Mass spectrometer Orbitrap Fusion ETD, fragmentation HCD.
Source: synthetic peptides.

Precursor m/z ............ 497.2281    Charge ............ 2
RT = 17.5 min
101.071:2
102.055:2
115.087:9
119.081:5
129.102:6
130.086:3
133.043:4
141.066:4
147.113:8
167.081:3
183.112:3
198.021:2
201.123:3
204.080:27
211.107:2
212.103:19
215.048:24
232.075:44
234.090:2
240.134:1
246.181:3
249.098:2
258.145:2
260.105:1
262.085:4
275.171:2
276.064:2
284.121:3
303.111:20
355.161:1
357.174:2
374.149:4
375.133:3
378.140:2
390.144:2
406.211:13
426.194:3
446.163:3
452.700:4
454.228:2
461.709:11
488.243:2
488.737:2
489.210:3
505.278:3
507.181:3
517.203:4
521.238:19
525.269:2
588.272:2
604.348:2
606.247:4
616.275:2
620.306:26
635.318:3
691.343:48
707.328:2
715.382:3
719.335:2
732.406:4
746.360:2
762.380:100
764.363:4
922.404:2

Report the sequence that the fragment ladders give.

Converting the precursor at m/z 497.2281 (2+) to neutral mass gives 992.442 Da.

y-ion ladder, read starting at the C-terminus, from H2O plus a proton (19.018):
y1 147.113: +128.095 = K
y2 246.181: +99.068 = V
y3 406.211: +160.030 = C(+57.02)
y4 521.238: +115.027 = D
y5 620.306: +99.068 = V
y6 691.343: +71.037 = A
y7 762.380: +71.037 = A
y8 922.404: +160.024 = C(+57.02)
MH+ - last y ion: 71.04 = A

Here is the b series, read from the N-terminus and starting from a proton (1.007):
b2 232.075: +231.068 = a gap (could be A + C(+57.02), in either order)
b3 303.111: +71.036 = A
b4 374.149: +71.038 = A

Matched peptide: AC[Carbamidomethyl]AAVDC[Carbamidomethyl]VK. Calculated mass: 992.442 Da.

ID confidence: 0.99
What each peak is:
mz,ion
762.380,y7
691.343,y6
232.075,b2
204.080,a2
620.306,y5
303.111,b3
521.238,y4
406.211,y3
461.709,y8++
147.113,y1
129.102,y1-H2O
452.700,y8-H2O++
374.149,b4
133.043,imm(C(cam))
375.133,VDC[Carbamidomethyl] internal
246.181,y2
446.163,AVDC[Carbamidomethyl] internal
130.086,y1-NH3
276.064,DC[Carbamidomethyl] internal
357.174,AAVD internal
922.404,y8
260.105,C[Carbamidomethyl]V internal